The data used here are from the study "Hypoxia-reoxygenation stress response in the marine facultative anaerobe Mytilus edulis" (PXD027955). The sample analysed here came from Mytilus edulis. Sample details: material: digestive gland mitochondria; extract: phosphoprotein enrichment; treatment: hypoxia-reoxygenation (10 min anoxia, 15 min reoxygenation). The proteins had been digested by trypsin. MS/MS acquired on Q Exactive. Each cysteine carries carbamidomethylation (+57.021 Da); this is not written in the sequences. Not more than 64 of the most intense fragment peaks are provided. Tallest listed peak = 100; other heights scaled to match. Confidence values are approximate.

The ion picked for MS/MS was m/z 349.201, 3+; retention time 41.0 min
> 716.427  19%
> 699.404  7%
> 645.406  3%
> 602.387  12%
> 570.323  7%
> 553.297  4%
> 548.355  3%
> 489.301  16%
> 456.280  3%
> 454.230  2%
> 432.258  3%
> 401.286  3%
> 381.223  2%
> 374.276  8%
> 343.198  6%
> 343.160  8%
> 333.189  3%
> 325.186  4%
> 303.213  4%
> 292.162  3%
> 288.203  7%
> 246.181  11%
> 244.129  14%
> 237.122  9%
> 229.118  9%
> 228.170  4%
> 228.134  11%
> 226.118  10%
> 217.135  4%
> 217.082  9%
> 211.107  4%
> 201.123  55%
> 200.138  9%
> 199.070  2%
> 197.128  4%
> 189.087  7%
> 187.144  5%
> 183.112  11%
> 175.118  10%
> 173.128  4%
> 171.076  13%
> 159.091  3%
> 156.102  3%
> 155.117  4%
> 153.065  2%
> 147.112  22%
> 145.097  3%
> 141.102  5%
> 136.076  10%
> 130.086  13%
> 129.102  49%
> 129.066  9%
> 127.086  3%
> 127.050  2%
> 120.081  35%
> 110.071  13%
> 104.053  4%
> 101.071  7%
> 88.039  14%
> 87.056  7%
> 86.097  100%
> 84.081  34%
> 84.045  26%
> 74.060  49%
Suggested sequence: TDLNIDKVK
Confidence in the match: 99%
PTMs: none
Calculated mass: 1044.5815 Da
Bond coverage: 7 of 8
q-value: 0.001
Species: Mytilus edulis
Measured neutral mass: 1044.581 Da
Peak assignments: 147.112 y1 +K | 74.060 y1^2+ | 246.181 y2 +V | 374.276 y3 +K | 489.301 y4 +D | 602.387 y5 +I | 716.427 y6 +N | 217.082 b2 +TD | 129.102 y1-H2O | 130.086 y1-NH3 | 228.170 y2-H2O | 699.404 y6-NH3 | 199.070 b2-H2O | 189.087 a2 | 343.198 precursor-H2O^3+ | 343.160 internal-DLN | 456.280 internal-IDKV | 84.081 imm K-NH3 | 86.097 imm L/I | 87.056 imm N | 88.039 imm D